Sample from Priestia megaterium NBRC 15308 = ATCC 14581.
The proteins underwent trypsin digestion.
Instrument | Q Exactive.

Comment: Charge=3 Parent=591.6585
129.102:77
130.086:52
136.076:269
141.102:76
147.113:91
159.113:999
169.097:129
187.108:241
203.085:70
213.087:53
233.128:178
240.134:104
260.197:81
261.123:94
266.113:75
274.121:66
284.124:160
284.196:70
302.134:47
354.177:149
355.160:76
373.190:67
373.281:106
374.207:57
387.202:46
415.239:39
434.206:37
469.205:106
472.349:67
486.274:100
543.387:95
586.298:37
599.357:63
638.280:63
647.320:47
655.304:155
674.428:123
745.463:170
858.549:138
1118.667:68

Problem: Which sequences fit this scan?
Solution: SVDPAANPYLAMAVLLK
Certainty: confident, 99%
Alternatives: none

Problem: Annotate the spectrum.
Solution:
147.113 y1+
260.197 y2+
373.281 y3+
472.349 y4+
543.387 y5+
674.428 y6+
745.463 y7+
858.549 y8+
1118.667 y10+
187.108 b2+
302.134 b3+
655.304 b7+
129.102 y1-H2O+
130.086 y1-NH3+
169.097 b2-H2O+
284.124 b3-H2O+
638.280 b7-NH3+
159.113 a2+
203.085 AM internal
213.087 DP internal
233.128 PY-CO internal
240.134 PAA internal
261.123 PY internal
274.121 AMA internal
284.196 AVL internal
354.177 PAAN internal
355.160 DPAA internal
373.190 AMAV internal
374.207 PYL internal
415.239 MAVL internal
647.320 PYLAMA internal
136.076 immonium Y

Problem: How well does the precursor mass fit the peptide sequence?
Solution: m/z (calc) = 591.6587; error = -0.3 ppm.

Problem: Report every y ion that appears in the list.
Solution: y1, y2, y3, y4, y5, y6, y7, y8 and y10.

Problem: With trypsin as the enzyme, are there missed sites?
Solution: No, none.

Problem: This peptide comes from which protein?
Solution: Glutamine synthetase (glnA, A0A0B6AMQ4), residues 336 to 352.